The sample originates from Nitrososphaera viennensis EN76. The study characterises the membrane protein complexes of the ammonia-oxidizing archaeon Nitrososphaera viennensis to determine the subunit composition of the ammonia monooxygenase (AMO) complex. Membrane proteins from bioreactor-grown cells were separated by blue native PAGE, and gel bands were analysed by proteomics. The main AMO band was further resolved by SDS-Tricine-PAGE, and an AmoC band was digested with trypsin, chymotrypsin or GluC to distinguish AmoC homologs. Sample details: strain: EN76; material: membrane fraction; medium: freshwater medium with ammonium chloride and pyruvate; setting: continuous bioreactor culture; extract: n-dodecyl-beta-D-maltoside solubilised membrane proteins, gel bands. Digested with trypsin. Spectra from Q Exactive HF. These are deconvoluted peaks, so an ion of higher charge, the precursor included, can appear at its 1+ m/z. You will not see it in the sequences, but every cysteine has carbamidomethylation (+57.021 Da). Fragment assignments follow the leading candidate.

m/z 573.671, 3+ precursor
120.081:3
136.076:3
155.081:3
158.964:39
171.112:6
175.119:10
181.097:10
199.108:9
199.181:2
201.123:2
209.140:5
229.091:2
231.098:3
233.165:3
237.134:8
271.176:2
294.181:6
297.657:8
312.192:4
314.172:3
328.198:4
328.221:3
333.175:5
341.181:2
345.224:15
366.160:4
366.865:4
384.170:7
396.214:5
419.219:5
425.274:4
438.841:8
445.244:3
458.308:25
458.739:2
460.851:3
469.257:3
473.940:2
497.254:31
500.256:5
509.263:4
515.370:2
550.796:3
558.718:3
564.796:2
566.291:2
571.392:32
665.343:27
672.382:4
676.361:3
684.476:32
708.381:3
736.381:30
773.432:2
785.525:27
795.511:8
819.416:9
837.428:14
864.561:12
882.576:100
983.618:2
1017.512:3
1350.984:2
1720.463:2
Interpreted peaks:
175.119 → y_1
345.224 → y_3
458.308 → y_4
571.392 → y_5
684.476 → y_6
785.525 → y_7
882.576 → y_8
983.618 → y_9
237.134 → b_2
384.170 → b_3
497.254 → b_4
297.657 → b_5(2+)
665.343 → b_6
333.175 → b_6(2+)
736.381 → b_7
837.428 → b_8
419.219 → b_8(2+)
271.176 → y_2-17
328.198 → y_3-17
864.561 → y_8-18
366.160 → b_3-18
672.382 → b_7-64
773.432 → b_8-64
819.416 → b_8-18
458.739 → b_9-18(2+)
1017.512 → b_10-18
509.263 → b_10-18(2+)
209.140 → a_2
469.257 → a_4
708.381 → a_7
171.112 → internal IG
181.097 → internal TP-18
199.108 → internal TP
294.181 → internal PTL-18
312.192 → internal PTL
328.221 → internal TLI
341.181 → internal PAAT
425.274 → internal PTLI
Leading candidate: HVM[Oxidation]LPAATPTLIIGLR
Estimated probability: 99%
Alternatives: nothing close
Elemental formula: C78H135N21O20S; Backbone bonds with an ion: 13 of 15; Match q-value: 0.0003; Source protein: ABC uptake transporter, permease protein (NVIE_028060, A0A060HVJ9); Precursor neutral mass: 1717.991 Da; Order not fixed by the main ion series: H1-V2, G14-L15